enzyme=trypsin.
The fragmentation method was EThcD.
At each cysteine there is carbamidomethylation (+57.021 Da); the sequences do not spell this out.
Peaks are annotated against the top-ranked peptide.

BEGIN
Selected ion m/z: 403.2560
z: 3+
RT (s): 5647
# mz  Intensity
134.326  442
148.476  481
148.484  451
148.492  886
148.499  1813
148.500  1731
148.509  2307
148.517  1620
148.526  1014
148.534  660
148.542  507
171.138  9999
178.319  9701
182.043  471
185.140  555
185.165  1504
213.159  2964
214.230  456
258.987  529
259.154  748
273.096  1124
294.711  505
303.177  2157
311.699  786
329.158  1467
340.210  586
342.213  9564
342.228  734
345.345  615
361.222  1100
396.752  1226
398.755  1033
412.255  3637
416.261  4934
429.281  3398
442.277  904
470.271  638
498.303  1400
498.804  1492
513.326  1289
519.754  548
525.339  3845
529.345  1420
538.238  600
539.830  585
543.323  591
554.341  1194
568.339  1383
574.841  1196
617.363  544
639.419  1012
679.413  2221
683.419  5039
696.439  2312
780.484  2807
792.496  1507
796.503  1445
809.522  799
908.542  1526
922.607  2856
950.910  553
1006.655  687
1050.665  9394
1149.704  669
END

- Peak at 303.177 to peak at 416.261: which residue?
  The step is 113.084; leucine or isoleucine (L/I) has residue mass 113.084 and matches it.

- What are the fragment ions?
  * 303.177 = y2
* 416.261 = y3
* 529.345 = y4
* 683.419 = y6
* 342.213 = y6^2
* 796.503 = y7
* 398.755 = y7^2
* 498.303 = y9^2
* 513.326 = z4
* 780.484 = z7
* 908.542 = z8
* 539.830 = z10^2
* 213.159 = b2
* 412.255 = b4
* 525.339 = b5
* 679.413 = b7
* 792.496 = b8
* 429.281 = c4
* 639.419 = c6
* 696.439 = c7
* 809.522 = c8
* 922.607 = c9
* 1050.665 = c10
* 185.165 = a2
* 498.804 = y9^2 M+1

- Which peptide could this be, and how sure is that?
  - LVAQLPGLLQR | very high, 99%

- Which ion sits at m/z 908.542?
  Peak m/z 908.542 -> z8: the last 8 residues (QLPGLLQR), charge 1+.

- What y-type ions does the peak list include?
  y2, y3, y4, y6, y7 and y9.

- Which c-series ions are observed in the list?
  c4, c6, c7, c8, c9 and c10.